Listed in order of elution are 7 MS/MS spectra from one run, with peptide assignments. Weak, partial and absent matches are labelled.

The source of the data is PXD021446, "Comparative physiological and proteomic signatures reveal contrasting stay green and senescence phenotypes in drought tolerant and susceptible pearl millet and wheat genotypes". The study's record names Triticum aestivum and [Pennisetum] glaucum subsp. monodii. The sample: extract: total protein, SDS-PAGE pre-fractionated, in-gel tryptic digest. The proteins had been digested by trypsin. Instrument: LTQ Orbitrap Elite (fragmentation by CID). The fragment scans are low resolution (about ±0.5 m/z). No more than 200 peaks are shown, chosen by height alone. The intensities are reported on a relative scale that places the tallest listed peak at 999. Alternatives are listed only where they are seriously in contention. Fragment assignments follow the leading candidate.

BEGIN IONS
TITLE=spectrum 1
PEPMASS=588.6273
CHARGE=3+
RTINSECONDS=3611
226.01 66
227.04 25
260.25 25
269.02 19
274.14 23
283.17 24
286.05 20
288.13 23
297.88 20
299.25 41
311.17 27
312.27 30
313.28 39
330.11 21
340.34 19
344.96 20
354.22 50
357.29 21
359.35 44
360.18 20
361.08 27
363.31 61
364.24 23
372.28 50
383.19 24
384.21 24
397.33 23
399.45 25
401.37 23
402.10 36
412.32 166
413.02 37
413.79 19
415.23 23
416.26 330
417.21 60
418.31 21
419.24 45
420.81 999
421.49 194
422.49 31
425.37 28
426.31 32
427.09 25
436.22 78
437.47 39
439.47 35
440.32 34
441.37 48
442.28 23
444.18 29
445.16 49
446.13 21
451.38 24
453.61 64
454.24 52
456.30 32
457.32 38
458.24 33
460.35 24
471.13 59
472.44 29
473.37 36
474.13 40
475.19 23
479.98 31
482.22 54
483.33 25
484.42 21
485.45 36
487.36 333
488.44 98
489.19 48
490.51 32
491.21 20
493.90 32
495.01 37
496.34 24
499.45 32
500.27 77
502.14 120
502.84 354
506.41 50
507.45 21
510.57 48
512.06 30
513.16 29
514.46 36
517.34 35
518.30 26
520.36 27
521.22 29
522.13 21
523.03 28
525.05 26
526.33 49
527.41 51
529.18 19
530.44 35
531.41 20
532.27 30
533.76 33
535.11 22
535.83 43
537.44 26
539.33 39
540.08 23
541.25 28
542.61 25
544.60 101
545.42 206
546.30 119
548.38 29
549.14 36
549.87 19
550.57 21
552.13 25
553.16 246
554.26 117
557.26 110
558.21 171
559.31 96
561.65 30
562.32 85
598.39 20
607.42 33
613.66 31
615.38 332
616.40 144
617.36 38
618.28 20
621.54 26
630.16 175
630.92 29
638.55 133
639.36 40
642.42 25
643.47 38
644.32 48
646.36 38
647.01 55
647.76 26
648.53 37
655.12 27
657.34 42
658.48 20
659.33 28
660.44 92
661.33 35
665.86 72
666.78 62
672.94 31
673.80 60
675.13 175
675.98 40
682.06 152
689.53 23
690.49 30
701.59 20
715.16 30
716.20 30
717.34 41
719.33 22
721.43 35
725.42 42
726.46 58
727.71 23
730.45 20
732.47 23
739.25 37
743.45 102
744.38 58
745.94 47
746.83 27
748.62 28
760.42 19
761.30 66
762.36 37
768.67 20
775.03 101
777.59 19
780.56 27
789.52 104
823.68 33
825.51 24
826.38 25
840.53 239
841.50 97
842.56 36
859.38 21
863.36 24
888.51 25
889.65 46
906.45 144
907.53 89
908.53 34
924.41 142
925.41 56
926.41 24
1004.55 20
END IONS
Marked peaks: b3 (274.14); y4 (416.26); y4 isotope (417.21); y8^2 (420.81); y5 (487.36); y5 isotope (488.44); y9^2 or b10-18^2 (502.14); y10^2 (553.16); y6 (615.38); y6 isotope (616.40); y11^2 (638.55); b7 (660.44); b7 isotope (661.33); b13^2 (675.13); y12^2 (682.06); y7 (743.45); y15^2 (789.52); y8 (840.53); y8 isotope (841.50); b9-18 (906.45); b9-18 isotope (907.53); b9 (924.41); b9 isotope (925.41)
Hits:
1. ADSGASK[Carbamyl]TYPQQAGAIR (confidence 90%)

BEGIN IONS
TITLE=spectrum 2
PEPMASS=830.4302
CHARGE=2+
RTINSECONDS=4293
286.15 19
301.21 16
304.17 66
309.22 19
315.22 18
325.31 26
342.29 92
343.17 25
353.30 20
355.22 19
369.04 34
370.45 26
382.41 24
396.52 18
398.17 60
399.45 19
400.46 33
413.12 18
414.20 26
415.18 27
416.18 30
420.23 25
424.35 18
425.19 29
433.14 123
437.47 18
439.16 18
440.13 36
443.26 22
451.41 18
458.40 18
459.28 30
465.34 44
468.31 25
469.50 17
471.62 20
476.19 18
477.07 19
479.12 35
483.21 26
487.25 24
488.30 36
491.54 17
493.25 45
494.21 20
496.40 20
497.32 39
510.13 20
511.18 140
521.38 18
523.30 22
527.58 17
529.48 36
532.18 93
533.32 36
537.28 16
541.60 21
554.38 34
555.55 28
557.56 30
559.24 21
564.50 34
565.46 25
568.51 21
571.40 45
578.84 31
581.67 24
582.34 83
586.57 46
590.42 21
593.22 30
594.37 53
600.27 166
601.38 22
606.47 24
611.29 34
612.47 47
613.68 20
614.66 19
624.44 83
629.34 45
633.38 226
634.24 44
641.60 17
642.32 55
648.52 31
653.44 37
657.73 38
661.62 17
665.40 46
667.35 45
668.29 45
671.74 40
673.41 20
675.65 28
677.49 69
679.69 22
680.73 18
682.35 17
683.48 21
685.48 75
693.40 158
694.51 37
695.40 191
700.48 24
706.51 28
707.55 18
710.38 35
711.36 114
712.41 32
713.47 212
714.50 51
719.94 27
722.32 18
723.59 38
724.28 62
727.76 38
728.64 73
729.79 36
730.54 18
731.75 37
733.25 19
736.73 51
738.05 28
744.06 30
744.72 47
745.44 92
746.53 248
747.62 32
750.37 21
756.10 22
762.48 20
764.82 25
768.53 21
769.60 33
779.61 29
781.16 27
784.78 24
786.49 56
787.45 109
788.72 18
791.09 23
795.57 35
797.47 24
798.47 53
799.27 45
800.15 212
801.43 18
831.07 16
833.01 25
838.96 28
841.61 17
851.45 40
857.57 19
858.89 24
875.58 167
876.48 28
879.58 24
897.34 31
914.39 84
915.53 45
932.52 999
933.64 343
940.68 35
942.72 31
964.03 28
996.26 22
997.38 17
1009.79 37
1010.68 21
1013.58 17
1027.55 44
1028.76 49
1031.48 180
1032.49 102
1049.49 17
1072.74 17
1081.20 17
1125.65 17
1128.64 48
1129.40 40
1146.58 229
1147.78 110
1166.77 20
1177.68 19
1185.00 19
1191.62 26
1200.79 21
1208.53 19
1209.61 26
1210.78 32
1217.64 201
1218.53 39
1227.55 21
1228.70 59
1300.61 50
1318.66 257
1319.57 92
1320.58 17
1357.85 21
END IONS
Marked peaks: y2 (304.17); b3 (342.29); b4-18 (425.19); y3 (433.14); b4 (443.26); b5-17 (497.32); y4 (532.18); y4 isotope (533.32); b6-18 (611.29); b6 (629.34); y5 (633.38); y5 isotope (634.24); b7-18 (710.38); b7-17 (711.36); b7-17 isotope (712.41); y13^2 (745.44); y6 (746.53); y6 isotope (747.62); y7 (875.58); y7 isotope (876.48); b9 (914.39); y8 (932.52); y8 isotope (933.64); b10 (1027.55); y9 (1031.48); y9 isotope (1032.49); y10 (1146.58); y11 (1217.64); y11 isotope (1218.53); y12 (1318.66); y12 isotope (1319.57)
Hits:
1. VAK[Carbamyl]TADVGELTVEER (confidence 90%)

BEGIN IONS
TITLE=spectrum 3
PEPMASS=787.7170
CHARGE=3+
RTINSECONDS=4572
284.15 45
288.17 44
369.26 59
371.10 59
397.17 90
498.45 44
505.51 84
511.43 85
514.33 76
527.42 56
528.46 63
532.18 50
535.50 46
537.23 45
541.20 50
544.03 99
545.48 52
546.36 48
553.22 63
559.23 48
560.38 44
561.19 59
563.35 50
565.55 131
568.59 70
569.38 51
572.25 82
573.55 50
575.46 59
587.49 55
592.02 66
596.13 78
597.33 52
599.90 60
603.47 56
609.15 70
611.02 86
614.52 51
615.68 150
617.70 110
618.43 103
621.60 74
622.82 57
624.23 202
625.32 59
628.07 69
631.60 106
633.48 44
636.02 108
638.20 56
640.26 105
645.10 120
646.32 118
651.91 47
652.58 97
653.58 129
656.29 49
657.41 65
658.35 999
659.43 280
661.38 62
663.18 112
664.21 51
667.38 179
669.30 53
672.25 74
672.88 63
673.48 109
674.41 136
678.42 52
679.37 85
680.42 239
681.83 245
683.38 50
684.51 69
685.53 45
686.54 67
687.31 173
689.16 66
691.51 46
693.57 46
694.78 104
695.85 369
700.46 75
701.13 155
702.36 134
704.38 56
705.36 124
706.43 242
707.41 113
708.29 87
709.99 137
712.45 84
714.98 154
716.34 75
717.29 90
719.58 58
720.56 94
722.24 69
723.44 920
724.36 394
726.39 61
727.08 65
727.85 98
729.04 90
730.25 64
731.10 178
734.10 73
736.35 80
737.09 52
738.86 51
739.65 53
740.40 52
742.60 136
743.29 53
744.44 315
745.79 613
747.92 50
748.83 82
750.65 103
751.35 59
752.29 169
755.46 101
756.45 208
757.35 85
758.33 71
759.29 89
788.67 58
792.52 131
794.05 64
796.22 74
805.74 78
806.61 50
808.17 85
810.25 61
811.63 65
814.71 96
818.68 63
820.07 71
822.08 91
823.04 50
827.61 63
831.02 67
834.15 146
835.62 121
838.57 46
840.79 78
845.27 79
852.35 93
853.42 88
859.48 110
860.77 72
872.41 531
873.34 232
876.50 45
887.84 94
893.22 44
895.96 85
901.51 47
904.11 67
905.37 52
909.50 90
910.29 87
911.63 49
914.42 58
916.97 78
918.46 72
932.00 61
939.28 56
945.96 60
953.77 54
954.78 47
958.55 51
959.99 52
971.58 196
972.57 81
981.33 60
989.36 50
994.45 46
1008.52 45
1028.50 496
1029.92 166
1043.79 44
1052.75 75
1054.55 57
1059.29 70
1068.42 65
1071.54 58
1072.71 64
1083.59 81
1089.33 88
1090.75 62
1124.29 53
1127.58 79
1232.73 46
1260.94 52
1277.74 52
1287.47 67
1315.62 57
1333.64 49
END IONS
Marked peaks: y4 (561.19); b10^2 (617.70); y5 or b6 (658.35); b11^2 (667.38); b12^2 (695.85); b13^2 (745.79); y14^2 or b15^2 (852.35); y7 (872.41); y7 isotope (873.34); b8 (958.55); y8 (971.58); y8 isotope (972.57); y9 (1028.50); y18^2 (1089.33); y10 (1127.58); b11 (1333.64)
Hits:
1. IADTKEK[Carbamyl]EEM[Oxidation]VGVVDPWEAR (confidence 45%)
2. IADTK[Carbamyl]EKEEM[Oxidation]VGVVDPWEAR (confidence 25%)
3. [Carbamyl]-IADTKEKEEM[Oxidation]VGVVDPWEAR (confidence 10%)
4. other (confidence 20%)
These differ only in where the modification sits.

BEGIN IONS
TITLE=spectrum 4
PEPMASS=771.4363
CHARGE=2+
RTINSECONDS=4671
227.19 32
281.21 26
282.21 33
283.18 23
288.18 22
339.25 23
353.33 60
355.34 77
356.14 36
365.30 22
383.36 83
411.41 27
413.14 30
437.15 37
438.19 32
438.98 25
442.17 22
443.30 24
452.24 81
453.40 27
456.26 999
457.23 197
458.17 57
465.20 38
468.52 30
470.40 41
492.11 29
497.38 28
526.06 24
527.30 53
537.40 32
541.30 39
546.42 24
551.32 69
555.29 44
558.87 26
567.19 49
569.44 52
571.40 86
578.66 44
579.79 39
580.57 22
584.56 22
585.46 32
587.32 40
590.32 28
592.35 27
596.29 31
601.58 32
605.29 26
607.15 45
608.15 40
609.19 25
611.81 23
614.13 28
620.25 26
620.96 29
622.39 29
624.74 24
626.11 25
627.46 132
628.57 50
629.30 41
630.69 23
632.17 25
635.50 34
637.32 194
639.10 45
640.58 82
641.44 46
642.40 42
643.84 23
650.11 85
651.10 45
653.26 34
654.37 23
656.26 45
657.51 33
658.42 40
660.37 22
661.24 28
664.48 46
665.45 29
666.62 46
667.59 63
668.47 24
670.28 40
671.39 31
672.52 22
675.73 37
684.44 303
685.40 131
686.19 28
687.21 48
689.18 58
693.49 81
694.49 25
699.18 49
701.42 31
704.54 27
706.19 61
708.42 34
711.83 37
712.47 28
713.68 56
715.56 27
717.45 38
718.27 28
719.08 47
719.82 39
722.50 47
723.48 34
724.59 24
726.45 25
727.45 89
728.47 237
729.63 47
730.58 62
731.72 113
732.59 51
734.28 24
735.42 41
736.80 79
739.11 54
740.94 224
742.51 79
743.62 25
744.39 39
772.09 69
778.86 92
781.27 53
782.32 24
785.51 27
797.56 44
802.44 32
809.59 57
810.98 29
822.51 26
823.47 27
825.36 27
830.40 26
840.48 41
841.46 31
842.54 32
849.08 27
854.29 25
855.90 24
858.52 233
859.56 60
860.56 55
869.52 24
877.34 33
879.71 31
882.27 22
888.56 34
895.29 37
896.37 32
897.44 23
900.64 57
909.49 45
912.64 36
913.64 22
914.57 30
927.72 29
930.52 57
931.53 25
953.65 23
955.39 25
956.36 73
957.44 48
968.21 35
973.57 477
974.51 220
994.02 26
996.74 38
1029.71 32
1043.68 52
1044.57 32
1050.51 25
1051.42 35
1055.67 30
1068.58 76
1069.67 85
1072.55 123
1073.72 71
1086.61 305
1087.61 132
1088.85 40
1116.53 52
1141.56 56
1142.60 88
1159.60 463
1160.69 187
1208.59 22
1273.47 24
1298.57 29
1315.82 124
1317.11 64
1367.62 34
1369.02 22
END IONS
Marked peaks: nothing assigned
Hits: unassigned

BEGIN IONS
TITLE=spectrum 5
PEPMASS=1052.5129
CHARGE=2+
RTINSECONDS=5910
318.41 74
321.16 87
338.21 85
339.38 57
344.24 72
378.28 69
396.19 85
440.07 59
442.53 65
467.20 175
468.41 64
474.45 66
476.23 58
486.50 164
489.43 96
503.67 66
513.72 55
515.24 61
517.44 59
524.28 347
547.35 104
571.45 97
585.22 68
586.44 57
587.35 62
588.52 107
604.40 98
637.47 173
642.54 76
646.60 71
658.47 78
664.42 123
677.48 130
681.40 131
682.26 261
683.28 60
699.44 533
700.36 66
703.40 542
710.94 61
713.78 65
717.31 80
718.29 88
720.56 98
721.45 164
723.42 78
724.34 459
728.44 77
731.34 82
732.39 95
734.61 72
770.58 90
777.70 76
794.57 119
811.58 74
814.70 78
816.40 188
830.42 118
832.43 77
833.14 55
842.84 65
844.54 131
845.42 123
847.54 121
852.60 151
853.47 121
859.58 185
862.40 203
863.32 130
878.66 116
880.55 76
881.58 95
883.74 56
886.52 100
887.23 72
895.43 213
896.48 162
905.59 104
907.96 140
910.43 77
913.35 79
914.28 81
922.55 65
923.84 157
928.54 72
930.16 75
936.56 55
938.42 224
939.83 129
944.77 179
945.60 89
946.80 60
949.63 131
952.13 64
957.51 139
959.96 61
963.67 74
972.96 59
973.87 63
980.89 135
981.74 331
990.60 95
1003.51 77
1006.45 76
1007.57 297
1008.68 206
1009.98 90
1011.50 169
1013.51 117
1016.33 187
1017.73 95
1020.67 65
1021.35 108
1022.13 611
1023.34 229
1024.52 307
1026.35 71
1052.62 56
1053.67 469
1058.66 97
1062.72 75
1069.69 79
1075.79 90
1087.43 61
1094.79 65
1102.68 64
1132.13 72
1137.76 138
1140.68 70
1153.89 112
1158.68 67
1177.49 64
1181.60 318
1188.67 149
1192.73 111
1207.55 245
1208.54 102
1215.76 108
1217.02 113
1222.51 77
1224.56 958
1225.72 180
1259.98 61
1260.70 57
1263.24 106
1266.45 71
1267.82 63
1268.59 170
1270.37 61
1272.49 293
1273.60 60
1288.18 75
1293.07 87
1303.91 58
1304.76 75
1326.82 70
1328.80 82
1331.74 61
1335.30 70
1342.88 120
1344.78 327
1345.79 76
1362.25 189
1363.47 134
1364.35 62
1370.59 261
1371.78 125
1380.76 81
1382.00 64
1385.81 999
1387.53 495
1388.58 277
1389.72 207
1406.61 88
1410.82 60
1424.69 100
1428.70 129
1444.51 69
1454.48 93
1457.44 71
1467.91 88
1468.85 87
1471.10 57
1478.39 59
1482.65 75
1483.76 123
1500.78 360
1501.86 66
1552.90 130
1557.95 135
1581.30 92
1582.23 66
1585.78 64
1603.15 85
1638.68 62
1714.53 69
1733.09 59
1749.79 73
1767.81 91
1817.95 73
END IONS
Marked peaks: nothing assigned
Hits: not identified

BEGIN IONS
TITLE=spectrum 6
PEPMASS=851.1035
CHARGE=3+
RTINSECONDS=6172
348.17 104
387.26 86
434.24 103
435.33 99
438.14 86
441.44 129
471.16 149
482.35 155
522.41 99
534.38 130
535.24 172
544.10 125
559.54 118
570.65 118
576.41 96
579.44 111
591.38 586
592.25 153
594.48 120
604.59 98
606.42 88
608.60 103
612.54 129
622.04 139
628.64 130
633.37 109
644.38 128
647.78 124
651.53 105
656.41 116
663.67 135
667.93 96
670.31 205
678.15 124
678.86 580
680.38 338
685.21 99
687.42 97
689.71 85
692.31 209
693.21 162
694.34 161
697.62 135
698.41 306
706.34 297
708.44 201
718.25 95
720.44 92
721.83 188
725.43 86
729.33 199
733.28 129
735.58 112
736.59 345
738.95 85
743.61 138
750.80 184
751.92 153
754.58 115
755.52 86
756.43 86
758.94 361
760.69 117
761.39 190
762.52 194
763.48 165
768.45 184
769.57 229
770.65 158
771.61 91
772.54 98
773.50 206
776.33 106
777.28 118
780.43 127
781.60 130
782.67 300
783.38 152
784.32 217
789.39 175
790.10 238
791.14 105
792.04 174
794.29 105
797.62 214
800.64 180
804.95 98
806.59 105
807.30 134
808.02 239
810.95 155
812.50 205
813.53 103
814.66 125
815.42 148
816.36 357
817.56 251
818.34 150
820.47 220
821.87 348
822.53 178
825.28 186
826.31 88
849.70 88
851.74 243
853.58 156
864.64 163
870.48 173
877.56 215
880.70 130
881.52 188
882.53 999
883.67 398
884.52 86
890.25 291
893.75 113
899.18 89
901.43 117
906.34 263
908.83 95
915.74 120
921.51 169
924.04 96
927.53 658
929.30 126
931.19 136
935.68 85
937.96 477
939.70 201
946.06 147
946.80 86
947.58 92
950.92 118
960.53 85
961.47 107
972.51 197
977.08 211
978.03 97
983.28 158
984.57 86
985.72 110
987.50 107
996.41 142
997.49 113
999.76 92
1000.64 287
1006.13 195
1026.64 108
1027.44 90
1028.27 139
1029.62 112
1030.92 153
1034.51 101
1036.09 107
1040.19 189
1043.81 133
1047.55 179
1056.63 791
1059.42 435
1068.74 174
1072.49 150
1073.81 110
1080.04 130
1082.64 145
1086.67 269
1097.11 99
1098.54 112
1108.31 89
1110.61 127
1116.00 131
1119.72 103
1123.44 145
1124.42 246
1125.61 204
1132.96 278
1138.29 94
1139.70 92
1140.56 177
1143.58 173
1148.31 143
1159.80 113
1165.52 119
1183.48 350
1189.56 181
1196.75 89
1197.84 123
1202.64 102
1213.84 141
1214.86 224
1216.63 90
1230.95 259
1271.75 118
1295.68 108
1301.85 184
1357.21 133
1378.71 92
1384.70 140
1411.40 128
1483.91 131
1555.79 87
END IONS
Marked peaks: y3 (435.33); y4 (534.38); y5 (591.38); y5 isotope (592.25); b7 (698.41); b9 (870.48); y8 (882.53); y8 isotope (883.67); y16^2 (927.53); b17^2 (937.96); y17^2 (977.08); b20^2 (1059.42); y10 (1183.48); b14 (1483.91)
Hits:
1. LVDIGTVTAQQAK[Carbamyl]DWGFSGVM[Oxidation]LR (confidence 90%)

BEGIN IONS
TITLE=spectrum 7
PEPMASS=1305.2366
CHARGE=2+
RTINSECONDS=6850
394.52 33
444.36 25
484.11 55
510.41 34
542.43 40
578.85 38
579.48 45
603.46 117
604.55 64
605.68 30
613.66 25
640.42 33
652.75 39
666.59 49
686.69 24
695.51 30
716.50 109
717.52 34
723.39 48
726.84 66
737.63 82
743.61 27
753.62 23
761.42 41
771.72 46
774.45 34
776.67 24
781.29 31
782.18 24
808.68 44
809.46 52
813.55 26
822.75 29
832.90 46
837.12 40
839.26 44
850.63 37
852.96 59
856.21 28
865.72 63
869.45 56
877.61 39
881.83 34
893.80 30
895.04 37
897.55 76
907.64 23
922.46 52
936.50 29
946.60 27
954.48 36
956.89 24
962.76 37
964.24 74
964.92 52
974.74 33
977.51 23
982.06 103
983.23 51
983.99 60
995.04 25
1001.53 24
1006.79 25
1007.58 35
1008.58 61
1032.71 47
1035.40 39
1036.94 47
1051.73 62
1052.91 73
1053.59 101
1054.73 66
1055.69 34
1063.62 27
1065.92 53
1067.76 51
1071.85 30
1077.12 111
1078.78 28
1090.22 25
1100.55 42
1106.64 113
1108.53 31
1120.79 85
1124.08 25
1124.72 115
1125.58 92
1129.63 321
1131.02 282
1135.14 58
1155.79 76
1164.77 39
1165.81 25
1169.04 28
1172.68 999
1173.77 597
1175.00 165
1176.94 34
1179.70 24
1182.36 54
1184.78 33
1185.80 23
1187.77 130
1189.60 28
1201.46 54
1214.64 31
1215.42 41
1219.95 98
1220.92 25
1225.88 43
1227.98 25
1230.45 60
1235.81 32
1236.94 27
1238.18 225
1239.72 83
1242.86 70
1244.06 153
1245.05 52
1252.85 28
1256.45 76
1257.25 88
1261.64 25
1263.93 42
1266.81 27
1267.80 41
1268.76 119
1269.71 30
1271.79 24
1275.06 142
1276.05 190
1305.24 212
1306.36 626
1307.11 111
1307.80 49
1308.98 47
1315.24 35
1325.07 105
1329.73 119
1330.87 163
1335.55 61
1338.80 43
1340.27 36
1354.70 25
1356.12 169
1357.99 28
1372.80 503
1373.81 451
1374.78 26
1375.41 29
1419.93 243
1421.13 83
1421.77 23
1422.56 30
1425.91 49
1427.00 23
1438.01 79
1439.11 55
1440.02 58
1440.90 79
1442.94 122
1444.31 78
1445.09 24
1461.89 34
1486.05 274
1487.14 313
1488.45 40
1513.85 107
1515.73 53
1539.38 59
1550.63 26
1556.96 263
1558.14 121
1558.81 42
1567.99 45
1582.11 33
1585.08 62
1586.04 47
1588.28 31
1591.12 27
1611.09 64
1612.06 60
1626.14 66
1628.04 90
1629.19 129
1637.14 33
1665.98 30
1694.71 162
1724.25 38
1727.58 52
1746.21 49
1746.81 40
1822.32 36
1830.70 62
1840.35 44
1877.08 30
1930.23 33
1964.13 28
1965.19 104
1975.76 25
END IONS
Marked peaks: y5 (603.46); y6 (716.50); y6 isotope (717.52); y8 (974.74); b12 (1053.59); b12 isotope (1054.73); y20^2 (1077.12); b13-18 (1106.64); y21^2 (1120.79); b13 (1124.72); b13 isotope (1125.58); y10 (1172.68); y10 isotope (1173.77); y25-18^2 (1239.72); y11-18 (1267.80); y11-17 (1268.76); y11-17 isotope (1269.71); y12 (1372.80); y12 isotope (1373.81); b16-18 (1419.93); y13 (1486.05); y13 isotope (1487.14); y14 (1556.96); y14 isotope (1558.14); y15 (1628.04); b20-17 (1877.08)
Hits:
1. LGGAASPSELVAALSLPTSK[Carbamyl]LPFLAR (confidence 45%)
2. other (confidence 55%)